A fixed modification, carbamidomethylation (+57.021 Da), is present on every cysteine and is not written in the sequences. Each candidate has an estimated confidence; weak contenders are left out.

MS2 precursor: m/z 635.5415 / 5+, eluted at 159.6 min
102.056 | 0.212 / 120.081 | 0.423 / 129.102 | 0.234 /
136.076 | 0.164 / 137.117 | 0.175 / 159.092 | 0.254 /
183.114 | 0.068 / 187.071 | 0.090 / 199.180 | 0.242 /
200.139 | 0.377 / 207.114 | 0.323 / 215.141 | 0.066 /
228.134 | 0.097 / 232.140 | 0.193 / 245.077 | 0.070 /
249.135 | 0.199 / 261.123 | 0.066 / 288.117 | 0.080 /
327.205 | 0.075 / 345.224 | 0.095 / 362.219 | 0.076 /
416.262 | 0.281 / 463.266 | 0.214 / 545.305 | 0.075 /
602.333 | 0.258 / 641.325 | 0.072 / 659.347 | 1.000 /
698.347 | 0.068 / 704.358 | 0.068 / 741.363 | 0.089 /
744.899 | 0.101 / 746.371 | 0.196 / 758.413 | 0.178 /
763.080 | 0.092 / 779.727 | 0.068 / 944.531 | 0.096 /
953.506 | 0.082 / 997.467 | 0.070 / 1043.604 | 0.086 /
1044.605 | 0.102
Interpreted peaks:
- y7, 659.347
- y4, 416.262
- imm(W), 159.092
- imm(E), 102.056
- y2, 232.140
- y8, 758.413
- int AVG, 228.134
- y3, 345.224
- y5, 545.305
Best match: [Carbamyl]-VHLTPEEKTAVNALWGKVNVDAVGGEALGR
ID confidence: uncertain, 60%
Next best: other, uncertain, 40%
Precursor neutral mass: 3172.671 Da

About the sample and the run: This sample is of Homo sapiens origin. Sample details: material: prostate tissue, FFPE radical prostatectomy; extract: whole cell protein extract, FASP digest; method: super-SILAC spike-in, SAX fractionation, Q Exactive. Enzyme used for proteolysis: trypsin. Which fragmentation method? HCD.